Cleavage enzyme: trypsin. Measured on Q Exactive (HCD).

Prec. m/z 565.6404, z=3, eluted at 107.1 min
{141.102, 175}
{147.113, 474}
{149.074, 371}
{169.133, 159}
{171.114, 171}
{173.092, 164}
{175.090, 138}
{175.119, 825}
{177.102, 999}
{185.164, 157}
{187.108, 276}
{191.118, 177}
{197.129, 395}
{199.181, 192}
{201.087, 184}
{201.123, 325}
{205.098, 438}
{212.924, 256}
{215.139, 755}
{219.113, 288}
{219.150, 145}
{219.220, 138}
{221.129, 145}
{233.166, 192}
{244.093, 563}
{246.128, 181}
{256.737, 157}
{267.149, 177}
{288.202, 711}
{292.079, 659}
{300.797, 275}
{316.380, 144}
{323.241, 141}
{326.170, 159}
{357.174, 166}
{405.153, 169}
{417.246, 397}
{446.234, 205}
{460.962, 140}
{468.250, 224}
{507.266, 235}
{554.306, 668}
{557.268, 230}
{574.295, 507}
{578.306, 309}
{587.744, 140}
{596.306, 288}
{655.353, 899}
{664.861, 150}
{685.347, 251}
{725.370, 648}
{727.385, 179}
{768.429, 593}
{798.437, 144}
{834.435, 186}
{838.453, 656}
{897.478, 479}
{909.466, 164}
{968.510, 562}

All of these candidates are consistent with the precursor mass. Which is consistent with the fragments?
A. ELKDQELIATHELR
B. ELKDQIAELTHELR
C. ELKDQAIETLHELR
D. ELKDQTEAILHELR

Which one? B, ELKDQIAELTHELR. Matched ions (b and y): 5 for A, 10 for B, 8 for C and 4 for D.

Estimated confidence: near certain, 99%
Peak assignments:
175.119 y1 +R
288.202 y2 +L
417.246 y3 +E
554.306 y4 +H
655.353 y5 +T
768.429 y6 +L
897.478 y7 +E
968.510 y8 +A
727.385 b6
798.437 b7 +A
468.250 b4-18
596.306 b5-18
909.466 b8-18
215.139 a2
357.174 int(DQI)
Another precursor seems to contribute: MC[+57.0215]LFAGFQR (2+, m/z 565.27): b2 292.079, y4 507.266, y5 578.306, y6 725.370, y7 838.453